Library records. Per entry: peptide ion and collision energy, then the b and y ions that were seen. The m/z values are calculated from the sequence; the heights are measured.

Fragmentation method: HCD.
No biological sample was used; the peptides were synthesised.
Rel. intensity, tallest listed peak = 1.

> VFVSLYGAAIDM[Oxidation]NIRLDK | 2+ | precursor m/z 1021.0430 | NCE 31
147.113 | 0.06 = y1
247.144 | 1.00 = b2
262.140 | 0.05 = y2
346.213 | 0.23 = b3
375.224 | 0.06 = y3
433.245 | 0.22 = b4
531.325 | 0.13 = y4
546.329 | 0.12 = b5
602.821 | 0.02 = y10^2
638.340 | 0.03 = y11^2
644.409 | 0.03 = y5
666.851 | 0.06 = y12^2
709.392 | 0.05 = b6
748.382 | 0.16 = y13^2
758.452 | 0.05 = y6
766.413 | 0.04 = b7
804.924 | 0.06 = y14^2
837.451 | 0.04 = b8
848.440 | 0.13 = y15^2
890.477 | 0.03 = b16^2
897.975 | 0.12 = y16^2
905.487 | 0.22 = y7
908.488 | 0.05 = b9
971.509 | 0.03 = y17^2
1020.514 | 0.25 = y8
1133.598 | 0.19 = y9
1204.635 | 0.31 = y10
1275.673 | 0.16 = y11
1332.694 | 0.60 = y12
1495.757 | 0.42 = y13
1608.841 | 0.07 = y14
1695.873 | 0.12 = y15
1794.942 | 0.02 = y16

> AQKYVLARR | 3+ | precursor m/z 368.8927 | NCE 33
175.119 | 0.67 = y1
200.103 | 0.11 = b2
258.174 | 0.10 = y4^2
307.708 | 0.27 = y5^2
331.220 | 0.03 = y2
389.240 | 1.00 = y6^2
402.257 | 0.10 = y3
453.288 | 0.99 = y7^2
515.341 | 0.19 = y4
517.317 | 0.17 = y8^2
614.410 | 0.18 = y5
777.473 | 0.12 = y6

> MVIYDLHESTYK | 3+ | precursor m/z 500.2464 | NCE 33
147.113 | 0.29 = y1
231.116 | 0.53 = b2
310.176 | 0.15 = y2
344.200 | 0.03 = b3
382.682 | 0.31 = y6^2
411.224 | 0.06 = y3
439.224 | 0.38 = y7^2
496.738 | 0.30 = y8^2
498.256 | 0.25 = y4
501.242 | 0.05 = b8^2
578.269 | 1.00 = y9^2
627.298 | 0.37 = y5
634.812 | 0.62 = y10^2
684.346 | 0.11 = y11^2
764.357 | 0.53 = y6
877.441 | 0.31 = y7
992.468 | 0.69 = y8
1155.532 | 0.53 = y9
1268.616 | 0.02 = y10

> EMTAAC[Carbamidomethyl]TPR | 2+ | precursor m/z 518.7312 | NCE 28
175.119 | 0.03 = y1
261.090 | 0.17 = b2
267.129 | 0.02 = y4^2
272.172 | 0.18 = y2
302.647 | 0.03 = y5^2
338.166 | 0.04 = y6^2
362.138 | 0.04 = b3
373.219 | 0.22 = y3
388.690 | 0.15 = y7^2
433.175 | 0.01 = b4
454.210 | 0.02 = y8^2
504.212 | 0.02 = b5
533.250 | 0.68 = y4
604.287 | 1.00 = y5
675.324 | 0.53 = y6
776.372 | 0.79 = y7
907.412 | 0.01 = y8